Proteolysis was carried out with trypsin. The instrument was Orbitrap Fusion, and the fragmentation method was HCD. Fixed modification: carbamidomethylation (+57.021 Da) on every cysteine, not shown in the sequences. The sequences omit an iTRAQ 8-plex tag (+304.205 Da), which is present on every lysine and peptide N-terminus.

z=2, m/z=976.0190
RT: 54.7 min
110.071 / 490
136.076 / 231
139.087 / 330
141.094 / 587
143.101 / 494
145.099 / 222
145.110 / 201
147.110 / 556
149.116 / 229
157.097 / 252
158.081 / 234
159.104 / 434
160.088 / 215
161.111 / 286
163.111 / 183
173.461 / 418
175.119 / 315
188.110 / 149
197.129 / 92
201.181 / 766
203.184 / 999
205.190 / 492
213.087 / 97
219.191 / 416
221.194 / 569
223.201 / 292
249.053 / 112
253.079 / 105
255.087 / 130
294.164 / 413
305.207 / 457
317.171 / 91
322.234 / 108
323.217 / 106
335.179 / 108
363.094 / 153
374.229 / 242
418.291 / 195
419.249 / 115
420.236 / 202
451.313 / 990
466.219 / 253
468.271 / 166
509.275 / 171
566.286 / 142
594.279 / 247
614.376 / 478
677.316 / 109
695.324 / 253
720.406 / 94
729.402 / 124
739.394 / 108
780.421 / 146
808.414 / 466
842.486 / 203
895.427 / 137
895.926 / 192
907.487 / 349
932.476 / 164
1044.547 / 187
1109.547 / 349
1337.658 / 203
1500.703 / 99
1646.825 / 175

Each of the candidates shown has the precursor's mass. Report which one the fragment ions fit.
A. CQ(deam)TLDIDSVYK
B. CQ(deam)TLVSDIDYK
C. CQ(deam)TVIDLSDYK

Answer: B
Matching the b and y ions to the spectrum gives 7 for A, 12 for B and 9 for C.

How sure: high, 99%
Assigned peaks:
m/z 136.076: imm Y
m/z 451.313: y1
m/z 566.286: a2
m/z 594.279: b2
m/z 614.376: y2
m/z 677.316: b3-H2O
m/z 695.324: b3
m/z 729.402: y3
m/z 780.421: a4
m/z 808.414: b4
m/z 842.486: y4
m/z 907.487: b5
m/z 1044.547: y6
m/z 1109.547: b7
m/z 1337.658: b9
m/z 1500.703: b10